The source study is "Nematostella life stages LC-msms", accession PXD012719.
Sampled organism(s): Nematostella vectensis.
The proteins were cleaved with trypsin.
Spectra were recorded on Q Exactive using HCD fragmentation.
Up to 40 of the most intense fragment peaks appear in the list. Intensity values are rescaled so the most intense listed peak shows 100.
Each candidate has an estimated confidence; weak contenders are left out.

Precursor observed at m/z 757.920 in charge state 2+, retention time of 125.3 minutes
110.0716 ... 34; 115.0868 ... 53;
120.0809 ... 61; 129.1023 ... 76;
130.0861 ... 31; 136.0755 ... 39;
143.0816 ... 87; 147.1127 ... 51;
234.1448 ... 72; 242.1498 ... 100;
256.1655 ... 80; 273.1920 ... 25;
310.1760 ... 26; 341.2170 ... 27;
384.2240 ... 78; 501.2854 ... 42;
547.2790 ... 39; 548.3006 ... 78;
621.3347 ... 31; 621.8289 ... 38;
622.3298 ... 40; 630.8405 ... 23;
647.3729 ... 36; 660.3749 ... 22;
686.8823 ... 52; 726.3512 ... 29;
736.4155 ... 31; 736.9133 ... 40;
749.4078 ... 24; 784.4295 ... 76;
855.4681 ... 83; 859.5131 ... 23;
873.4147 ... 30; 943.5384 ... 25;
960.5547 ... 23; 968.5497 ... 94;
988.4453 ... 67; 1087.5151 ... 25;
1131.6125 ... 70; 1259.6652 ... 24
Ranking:
- [Carbamyl]-VIQYLAHVSGGISK (prob. 90%)
Modifications: carbamylation on the N-terminus; Formula: C68H111N19O20; Matched intensity: 72%; Cleavages seen: 10 of 13; Precursor neutral mass: 1513.825 Da
Peak labels: imm. H 110.0716 | a1 115.0868 | y1-H2O 129.1023 | y1-NH3 130.0861 | imm. Y 136.0755 | b1 143.0816 | y1 147.1127 | y2 234.1448 | internal IQ 242.1498 | b2 256.1655 | b3 384.2240 | y6 548.3006 | y12-H2O²⁺ 621.3347 | y12-NH3²⁺ 621.8289 | y12-NH3²⁺ iso1 622.3298 | y7 647.3729 | b5 660.3749 | y13²⁺ 686.8823 | parent-NH3²⁺ 749.4078 | y8 784.4295 | y9 855.4681 | y10 968.5497 | y11 1131.6125 | y12 1259.6652